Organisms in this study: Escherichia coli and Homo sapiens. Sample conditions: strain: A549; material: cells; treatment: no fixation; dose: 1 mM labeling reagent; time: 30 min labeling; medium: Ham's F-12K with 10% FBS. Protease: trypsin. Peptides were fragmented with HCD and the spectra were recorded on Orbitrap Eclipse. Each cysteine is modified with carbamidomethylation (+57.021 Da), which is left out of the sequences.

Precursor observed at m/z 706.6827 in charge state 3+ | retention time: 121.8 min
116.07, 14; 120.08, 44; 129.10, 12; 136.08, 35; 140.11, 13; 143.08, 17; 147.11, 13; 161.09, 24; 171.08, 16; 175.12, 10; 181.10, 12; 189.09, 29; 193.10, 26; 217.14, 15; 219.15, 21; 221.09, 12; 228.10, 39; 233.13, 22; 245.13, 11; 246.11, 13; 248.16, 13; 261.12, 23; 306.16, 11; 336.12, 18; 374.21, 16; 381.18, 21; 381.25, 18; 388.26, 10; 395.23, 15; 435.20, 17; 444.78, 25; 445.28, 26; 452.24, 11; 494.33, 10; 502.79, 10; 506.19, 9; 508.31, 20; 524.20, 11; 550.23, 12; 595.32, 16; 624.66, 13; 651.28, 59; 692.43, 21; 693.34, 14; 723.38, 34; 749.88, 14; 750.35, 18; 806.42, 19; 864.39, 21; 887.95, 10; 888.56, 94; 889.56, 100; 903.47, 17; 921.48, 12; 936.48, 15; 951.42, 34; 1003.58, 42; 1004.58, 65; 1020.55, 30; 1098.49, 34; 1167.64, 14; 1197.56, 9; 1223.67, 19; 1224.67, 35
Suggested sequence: KGYFVQPTVFSNVTDEMR - almost certain
Mods: none | Monoisotopic mass: 2117.0252 Da | Intensity explained: 29% | Bonds covered: 12 of 17 | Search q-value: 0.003 | From protein: Aldehyde dehydrogenase 1A1 (ALDH1A1, P00352) | Neutral mass: 2117.026 Da | Specificity: one end was not made by the enzyme
Peak annotations:
* 120.08 = F immonium
* 136.08 = Y immonium
* 175.12 = y1
* 306.16 = y2
* 435.20 = y3
* 452.24 = b8-H2O^2
* 550.23 = y4
* 595.32 = b5
* 651.28 = y5
* 723.38 = b6
* 750.35 = y6
* 864.39 = y7
* 903.47 = b8-H2O
* 921.48 = b8
* 951.42 = y8
* 1020.55 = b9
* 1098.49 = y9
* 1197.56 = y10